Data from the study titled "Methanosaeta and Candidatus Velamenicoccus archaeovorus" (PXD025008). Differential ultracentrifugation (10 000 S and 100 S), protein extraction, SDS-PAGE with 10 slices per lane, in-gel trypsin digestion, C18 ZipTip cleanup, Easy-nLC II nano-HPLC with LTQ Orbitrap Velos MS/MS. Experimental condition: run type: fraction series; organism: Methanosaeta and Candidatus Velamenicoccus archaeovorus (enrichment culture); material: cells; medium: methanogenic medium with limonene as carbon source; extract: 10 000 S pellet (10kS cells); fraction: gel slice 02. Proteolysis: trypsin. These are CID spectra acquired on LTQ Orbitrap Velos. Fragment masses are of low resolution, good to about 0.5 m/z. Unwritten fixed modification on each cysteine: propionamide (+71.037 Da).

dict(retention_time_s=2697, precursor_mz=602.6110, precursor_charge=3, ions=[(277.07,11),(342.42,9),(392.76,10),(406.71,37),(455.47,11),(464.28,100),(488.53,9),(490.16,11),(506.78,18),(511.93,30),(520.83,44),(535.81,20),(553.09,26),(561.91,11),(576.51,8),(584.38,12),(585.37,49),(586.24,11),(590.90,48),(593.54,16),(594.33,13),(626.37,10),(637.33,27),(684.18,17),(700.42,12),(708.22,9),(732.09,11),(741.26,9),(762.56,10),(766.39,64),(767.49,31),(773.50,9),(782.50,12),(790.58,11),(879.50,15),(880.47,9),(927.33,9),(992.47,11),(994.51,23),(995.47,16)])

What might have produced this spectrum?
HYHDMQDIEFTIEK, 0.99

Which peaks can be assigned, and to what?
{"464.28": "b7²⁺", "766.39": "y6", "585.37": "b9²⁺", "520.83": "b8²⁺", "406.71": "b6²⁺", "767.49": "y6 iso1", "511.93": "b8-H2O²⁺", "637.33": "y5", "994.51": "y8", "684.18": "b5", "995.47": "y8 iso1", "879.50": "y7", "700.42": "b11-H2O²⁺", "561.91": "y9²⁺", "277.07": "b4²⁺", "490.16": "y4", "927.33": "b7", "880.47": "y7 iso1"}

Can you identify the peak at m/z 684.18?
Peak at m/z 684.18, assigned b5: the first 5 residues (HYHDM), charge 1+.

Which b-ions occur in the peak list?
b4, b5, b6, b7, b8 and b9.

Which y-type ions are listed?
y4, y5, y6, y7, y8 and y9.

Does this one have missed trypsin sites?
No missed cleavages.